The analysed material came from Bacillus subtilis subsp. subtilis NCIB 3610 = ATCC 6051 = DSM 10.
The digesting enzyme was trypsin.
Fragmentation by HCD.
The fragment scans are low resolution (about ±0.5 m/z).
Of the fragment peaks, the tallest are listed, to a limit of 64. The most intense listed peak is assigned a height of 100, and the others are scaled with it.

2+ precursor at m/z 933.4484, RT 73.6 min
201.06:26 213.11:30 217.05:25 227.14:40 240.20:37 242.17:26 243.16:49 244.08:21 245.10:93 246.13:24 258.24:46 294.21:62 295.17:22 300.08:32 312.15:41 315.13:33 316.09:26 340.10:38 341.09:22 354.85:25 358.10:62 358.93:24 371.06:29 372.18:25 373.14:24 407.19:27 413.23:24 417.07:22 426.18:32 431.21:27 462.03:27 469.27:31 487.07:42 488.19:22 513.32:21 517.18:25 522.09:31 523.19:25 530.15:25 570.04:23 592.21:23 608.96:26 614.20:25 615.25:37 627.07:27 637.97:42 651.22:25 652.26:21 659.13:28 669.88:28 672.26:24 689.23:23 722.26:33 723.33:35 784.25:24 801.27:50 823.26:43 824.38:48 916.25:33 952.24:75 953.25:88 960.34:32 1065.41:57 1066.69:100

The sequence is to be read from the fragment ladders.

A neutral mass of 1864.882 Da follows from the precursor at m/z 933.4484 with charge 2+.

The y ladder begins at 19.018 (water plus a proton) and is read from the C-terminus:
y2 294.21: +275.19 = perhaps C(+57.02) + D, or F + K/Q, or K/Q + M(+15.99) (order unknown)
y3 407.19: +112.98 = L/I
y4 522.09: +114.90 = D
y5 651.22: +129.13 = E
y6 722.26: +71.04 = A
y7 823.26: +101.00 = T
y8 952.24: +128.98 = E
y9 1065.41: +113.17 = L/I
From the last y ion up to MH+: 800.48 = an unassigned stretch

b series, N-terminal end first, starting from the mass of a proton (1.007):
b2 245.10: +244.09 = perhaps D + E, or F + P, or L/I + M, or M(+15.99) + P (order unknown)
b3 358.10: +113.00 = L/I
b4 487.07: +128.97 = E
b5 615.25: +128.18 = K/Q
b6 801.27: +186.02 = W

These steps get as far as (244.09 Da)LE(K/Q)WLETAEDL(275.19 Da), leaving the gaps open. I and L are not distinguished.

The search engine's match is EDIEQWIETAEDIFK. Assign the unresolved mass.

- ED: calculated 244.070, observed 244.09
- FK: calculated 275.163, observed 275.19
Calculated mass 1864.873 Da; observed 1864.882 Da.

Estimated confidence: 99%
What each peak is: y2+ 294.21, y3+ 407.19, y4+ 522.09, y5+ 651.22, y6+ 722.26, y7+ 823.26, y8+ 952.24, y9+ 1065.41, b2+ 245.10, b3+ 358.10, b4+ 487.07, b5+ 615.25, b6+ 801.27, b3-H2O+ 340.10, b6-NH3+ 784.25, a2+ 217.05